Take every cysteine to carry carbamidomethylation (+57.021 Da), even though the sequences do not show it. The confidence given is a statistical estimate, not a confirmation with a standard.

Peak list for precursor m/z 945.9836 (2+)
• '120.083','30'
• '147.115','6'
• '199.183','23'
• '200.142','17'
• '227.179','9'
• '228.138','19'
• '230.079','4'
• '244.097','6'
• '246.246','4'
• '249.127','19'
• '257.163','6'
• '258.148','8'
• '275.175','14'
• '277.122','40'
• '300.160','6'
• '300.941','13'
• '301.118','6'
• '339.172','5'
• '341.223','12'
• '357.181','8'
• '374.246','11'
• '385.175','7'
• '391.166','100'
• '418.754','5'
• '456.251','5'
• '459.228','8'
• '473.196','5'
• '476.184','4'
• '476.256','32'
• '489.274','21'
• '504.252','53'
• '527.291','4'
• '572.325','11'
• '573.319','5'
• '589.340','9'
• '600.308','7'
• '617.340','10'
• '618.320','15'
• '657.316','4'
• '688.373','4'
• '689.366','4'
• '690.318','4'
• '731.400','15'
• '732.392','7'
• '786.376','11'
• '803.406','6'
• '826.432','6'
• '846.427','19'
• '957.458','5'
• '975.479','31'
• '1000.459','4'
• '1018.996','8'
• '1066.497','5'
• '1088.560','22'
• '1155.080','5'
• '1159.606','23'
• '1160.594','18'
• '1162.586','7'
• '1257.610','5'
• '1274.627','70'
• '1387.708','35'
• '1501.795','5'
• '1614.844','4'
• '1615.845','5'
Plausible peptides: {"FENLIDALEDLEDVQK": "99%"}
Modifications: none
Mass error: +14.2 ppm
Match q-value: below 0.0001
Protein: Probable transcriptional regulatory protein CKN69_03270 (CKN69_03270, A0A2R7ZQM6)
Neutral mass: 1889.953 Da
Fragment assignments:
  147.115 y1 +K
  275.175 y2 +Q
  374.246 y3 +V
  489.274 y4 +D
  618.320 y5 +E
  731.400 y6 +L
  846.427 y7 +D
  975.479 y8 +E
  1088.560 y9 +L
  1159.606 y10 +A
  1274.627 y11 +D
  1387.708 y12 +I
  1614.844 y14 +NL
  277.122 b2 +FE
  391.166 b3 +N
  504.252 b4 +L
  617.340 b5 +I
  803.406 b7 +DA
  257.163 y2-H2O
  258.148 y2-NH3
  957.458 y8-H2O
  1257.610 y11-NH3
  600.308 b5-NH3
  786.376 b7-NH3
  249.127 a2
  476.256 a4
  589.340 a5
  199.183 LI-CO internal
  200.142 NL-CO internal
  227.179 LI internal
  228.138 NL internal
  244.097 EN internal
  300.160 IDA internal
  339.172 ENL-H2O internal
  341.223 NLI internal
  357.181 ENL internal
  456.251 NLID internal
  473.196 DLED internal
  120.083 imm. F
  1615.845 y14 13C

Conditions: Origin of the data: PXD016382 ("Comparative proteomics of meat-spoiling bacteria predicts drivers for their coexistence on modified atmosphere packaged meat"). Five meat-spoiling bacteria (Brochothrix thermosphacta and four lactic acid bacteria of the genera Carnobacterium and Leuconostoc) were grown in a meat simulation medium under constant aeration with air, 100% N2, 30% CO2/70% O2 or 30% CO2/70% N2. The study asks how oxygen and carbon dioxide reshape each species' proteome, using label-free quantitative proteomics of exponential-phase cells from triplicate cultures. The digesting enzyme was trypsin. Instrument and fragmentation method: Q Exactive HF-X, HCD.